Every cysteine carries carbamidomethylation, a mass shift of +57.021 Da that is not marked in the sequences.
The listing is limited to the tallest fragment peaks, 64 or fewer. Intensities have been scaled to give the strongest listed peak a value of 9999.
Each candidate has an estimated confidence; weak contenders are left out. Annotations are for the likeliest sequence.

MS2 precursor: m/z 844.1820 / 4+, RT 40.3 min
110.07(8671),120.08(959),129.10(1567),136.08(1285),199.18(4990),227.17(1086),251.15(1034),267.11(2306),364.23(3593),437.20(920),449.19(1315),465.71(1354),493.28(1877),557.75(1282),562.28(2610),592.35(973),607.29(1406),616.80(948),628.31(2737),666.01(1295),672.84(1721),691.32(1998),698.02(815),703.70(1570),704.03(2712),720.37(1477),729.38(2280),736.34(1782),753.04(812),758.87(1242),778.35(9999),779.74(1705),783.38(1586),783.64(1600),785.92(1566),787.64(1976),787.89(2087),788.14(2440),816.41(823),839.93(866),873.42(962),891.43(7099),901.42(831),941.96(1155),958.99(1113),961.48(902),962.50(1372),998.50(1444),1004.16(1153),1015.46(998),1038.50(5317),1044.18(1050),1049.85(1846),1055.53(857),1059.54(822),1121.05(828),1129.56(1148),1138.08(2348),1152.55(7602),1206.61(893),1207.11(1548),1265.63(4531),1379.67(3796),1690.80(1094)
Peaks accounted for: y6 = 778.35 | immonium H = 110.07 | y9 = 1152.55 | y7 = 891.43 | y8 = 1038.50 | a2 = 199.18 | y10 = 1265.63 | y11 = 1379.67 | b3 = 364.23 | b19^3+ 13C = 704.03 | y4 = 562.28 | y27^4+ 13C2 = 788.14 | y20^2+ = 1138.08 | int HE = 267.11 | b13^2+ = 729.38 | y27^4+ 13C = 787.89 | y5 = 691.32 | y27^4+ = 787.64 | b4 = 493.28 | y27^3+ = 1049.85 | b19^3+ = 703.70 | b14^2+ = 785.92 | y21^2+ 13C = 1207.11 | b13-H2O^2+ = 720.37 | b8 = 962.50 | y3 = 449.19 | y12^2+ = 758.87 | y26^3+ = 1004.16 | y20-NH3^2+ = 1129.56 | y16^2+ = 958.99 | y14 = 1690.80 | b2 = 227.17 | int IH = 251.15 | b5 = 592.35 | y7-H2O = 873.42 | immonium F = 120.08 | y21^2+ = 1206.61 | prec-NH3^4+ = 839.93
Matches:
  IIHEVNQQHGTTVLISSHNLNFISEICNR (confidence 99%)
Calculated mass: 3372.6997 Da
Intensity explained: 76%
Bond coverage: 19 of 28
Order taken from the database: N6-Q8, G10-V13, C27-R29

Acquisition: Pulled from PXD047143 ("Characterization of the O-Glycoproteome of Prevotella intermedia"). The sample was obtained from Prevotella intermedia ATCC 25611 = DSM 20706. Sample details: strain: ATCC 25611. Protease: trypsin. Mass spectrometer used: Orbitrap Fusion Lumos.